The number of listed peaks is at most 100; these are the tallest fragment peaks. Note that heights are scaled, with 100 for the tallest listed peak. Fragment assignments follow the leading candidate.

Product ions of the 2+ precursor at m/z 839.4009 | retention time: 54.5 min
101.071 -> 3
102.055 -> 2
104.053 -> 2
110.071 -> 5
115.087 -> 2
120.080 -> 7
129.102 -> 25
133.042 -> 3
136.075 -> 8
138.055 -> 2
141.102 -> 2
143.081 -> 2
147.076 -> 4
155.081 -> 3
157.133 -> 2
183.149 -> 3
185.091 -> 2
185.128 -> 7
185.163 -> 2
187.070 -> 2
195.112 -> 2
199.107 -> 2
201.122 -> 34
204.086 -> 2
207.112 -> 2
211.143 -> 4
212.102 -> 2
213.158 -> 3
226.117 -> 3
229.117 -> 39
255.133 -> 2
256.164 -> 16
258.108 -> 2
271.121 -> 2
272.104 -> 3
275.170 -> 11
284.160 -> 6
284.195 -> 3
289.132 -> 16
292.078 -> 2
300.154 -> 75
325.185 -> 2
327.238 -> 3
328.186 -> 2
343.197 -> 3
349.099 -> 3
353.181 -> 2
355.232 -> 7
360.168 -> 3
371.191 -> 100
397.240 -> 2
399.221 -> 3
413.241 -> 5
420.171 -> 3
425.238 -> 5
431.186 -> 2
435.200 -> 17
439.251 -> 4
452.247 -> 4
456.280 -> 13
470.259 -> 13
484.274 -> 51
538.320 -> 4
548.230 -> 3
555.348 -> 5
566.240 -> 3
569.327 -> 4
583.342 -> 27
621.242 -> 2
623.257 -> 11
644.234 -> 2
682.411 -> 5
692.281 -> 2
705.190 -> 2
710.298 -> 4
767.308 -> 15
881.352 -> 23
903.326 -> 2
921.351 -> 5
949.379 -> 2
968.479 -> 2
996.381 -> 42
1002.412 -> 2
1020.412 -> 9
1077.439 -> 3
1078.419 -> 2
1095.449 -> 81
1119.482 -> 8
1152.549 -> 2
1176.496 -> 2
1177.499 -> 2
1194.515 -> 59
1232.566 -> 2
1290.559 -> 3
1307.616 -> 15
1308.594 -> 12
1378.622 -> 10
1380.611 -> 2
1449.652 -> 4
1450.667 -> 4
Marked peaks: {"147.076": "y2 +AG", "275.170": "y3 +K", "435.200": "y4 +C[Carbamidomethyl]", "566.240": "y5 +M", "623.257": "y6 +G", "710.298": "y7 +S", "767.308": "y8 +G", "881.352": "y9 +N", "996.381": "y10 +D", "1095.449": "y11 +V", "548.230": "y11(2+)", "1194.515": "y12 +V", "229.117": "b2 +DI", "300.154": "b3 +A", "371.191": "b4 +A", "484.274": "b5 +L", "583.342": "b6 +V", "682.411": "b7 +V", "692.281": "y7-18", "1077.439": "y11-18", "1078.419": "y11-17", "1177.499": "y12-17", "353.181": "b4-18", "201.122": "a2", "343.197": "a4", "456.280": "a5", "555.348": "a6", "115.087": "AA-28 internal", "143.081": "AA internal", "157.133": "IA-28 internal", "185.128": "IA internal", "185.163": "LV-28 internal", "213.158": "LV internal", "256.164": "IAA internal", "284.195": "ALV internal", "289.132": "C[Carbamidomethyl]K internal", "292.078": "MC[Carbamidomethyl] internal", "349.099": "GMC[Carbamidomethyl] internal", "355.232": "AALV internal", "360.168": "C[Carbamidomethyl]KA internal", "420.171": "MC[Carbamidomethyl]K internal", "104.053": "M immonium", "133.042": "C(cam) immonium"}
Call: DIAALVVDNGSGMC[Carbamidomethyl]KAG
Confidence in the match: 0.99
PTMs: carbamidomethylation on C14
Formula: C68H116N20O25S2
Calculated monoisotopic mass: 1676.7862 Da
Error: +0.6 ppm
Cleavages seen: 14 of 16
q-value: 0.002
Source protein: Actin, cytoplasmic 1 (Actb, P60710)
Location: 4-20
Taxon: Mus musculus
Measured neutral mass: 1676.787 Da

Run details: Organism of origin: Mus musculus. The experiment did not involve protease digestion of the sample. Which instrument? Q Exactive.